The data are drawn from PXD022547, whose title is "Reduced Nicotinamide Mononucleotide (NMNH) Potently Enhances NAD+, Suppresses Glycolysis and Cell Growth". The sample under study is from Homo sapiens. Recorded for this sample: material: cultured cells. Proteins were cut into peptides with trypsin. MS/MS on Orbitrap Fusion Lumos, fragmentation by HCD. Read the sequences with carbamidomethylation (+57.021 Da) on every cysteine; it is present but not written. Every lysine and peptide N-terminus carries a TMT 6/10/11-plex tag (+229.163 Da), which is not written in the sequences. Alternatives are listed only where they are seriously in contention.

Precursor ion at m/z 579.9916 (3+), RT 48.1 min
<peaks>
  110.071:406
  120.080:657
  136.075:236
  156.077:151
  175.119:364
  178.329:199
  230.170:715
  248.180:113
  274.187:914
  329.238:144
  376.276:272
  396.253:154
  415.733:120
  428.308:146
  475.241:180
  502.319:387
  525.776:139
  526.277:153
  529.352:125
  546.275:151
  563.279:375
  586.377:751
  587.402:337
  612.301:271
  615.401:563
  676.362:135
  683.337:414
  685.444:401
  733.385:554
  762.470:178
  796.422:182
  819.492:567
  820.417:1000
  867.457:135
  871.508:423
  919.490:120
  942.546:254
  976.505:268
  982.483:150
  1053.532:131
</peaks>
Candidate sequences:
1. VVTGVAN[+0.9840]ALAHRYH (0.99)
Modifications: deamidation on N7
Formula: C75[13C]4H125N22[15N]O21
Precursor mass error: +0.3 ppm
Intensity explained: 39%
Bond coverage: 12 of 13
From protein: Hemoglobin fetal subunit beta (P02081)
Location: 132-145
Precursor neutral mass: 1736.953 Da
Residues the ladder does not order: R12-Y13
Interpreted peaks:
<peaks>
  110.071:406 = imm H
  120.080:657 = ?
  136.075:236 = imm Y
  156.077:151 = y1
  175.119:364 = ?
  178.329:199 = ?
  230.170:715 = cleaved tag
  248.180:113 = ?
  274.187:914 = ?
  329.238:144 = b1
  376.276:272 = ?
  396.253:154 = ?
  415.733:120 = ?
  428.308:146 = b2
  475.241:180 = y3
  502.319:387 = ?
  525.776:139 = ?
  526.277:153 = ?
  529.352:125 = b3
  546.275:151 = ?
  563.279:375 = ?
  586.377:751 = b4
  587.402:337 = ?
  612.301:271 = y4
  615.401:563 = ?
  676.362:135 = ?
  683.337:414 = y5
  685.444:401 = b5
  733.385:554 = ?
  762.470:178 = ?
  796.422:182 = y6
  819.492:567 = ?
  820.417:1000 = ?
  867.457:135 = y7
  871.508:423 = b7
  919.490:120 = ?
  942.546:254 = b8
  976.505:268 = ?
  982.483:150 = y8
  1053.532:131 = ?
</peaks>